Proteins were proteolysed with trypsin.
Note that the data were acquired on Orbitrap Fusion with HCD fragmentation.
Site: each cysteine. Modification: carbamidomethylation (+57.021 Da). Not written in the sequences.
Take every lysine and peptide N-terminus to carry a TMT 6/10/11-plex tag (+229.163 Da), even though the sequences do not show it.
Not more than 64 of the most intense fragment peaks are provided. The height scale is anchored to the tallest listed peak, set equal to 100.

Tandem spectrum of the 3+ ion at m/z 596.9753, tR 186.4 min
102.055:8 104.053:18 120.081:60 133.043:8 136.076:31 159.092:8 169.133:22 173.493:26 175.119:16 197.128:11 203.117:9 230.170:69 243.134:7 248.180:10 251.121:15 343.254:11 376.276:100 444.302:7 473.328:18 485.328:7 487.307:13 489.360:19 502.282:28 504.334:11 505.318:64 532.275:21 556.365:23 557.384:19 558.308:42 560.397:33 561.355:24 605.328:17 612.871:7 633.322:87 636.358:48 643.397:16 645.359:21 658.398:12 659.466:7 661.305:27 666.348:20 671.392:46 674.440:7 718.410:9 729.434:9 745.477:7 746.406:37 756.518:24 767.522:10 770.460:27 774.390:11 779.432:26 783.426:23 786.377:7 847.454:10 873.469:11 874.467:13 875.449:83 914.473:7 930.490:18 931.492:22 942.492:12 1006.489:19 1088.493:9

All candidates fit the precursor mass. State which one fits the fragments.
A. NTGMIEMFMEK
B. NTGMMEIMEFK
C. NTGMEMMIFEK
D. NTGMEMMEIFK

A, sequence NTGMIEMFMEK. Compare the matched b and y ions: 10 for A, 5 for B, 4 for C and 3 for D.

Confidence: 0.99
Peak identities: 102.055 imm E, 104.053 imm M, 120.081 imm F, 230.170 whole tag, 243.134 int(IE), 376.276 y1, 487.307 y2-H2O, 502.282 b3, 505.318 y2, 605.328 a4, 633.322 b4, 636.358 y3, 718.410 a5, 746.406 b5, 783.426 y4, 847.454 a6, 875.449 b6, 914.473 y5, 1006.489 b7
Apparently also in the isolation window: AACLLDGVPVALK (3+, m/z 595.69): 489.360 y2, 532.275 b3, 560.397 y3, 645.359 b4, 659.466 y4, 756.518 y5, 873.469 b6, 930.490 b7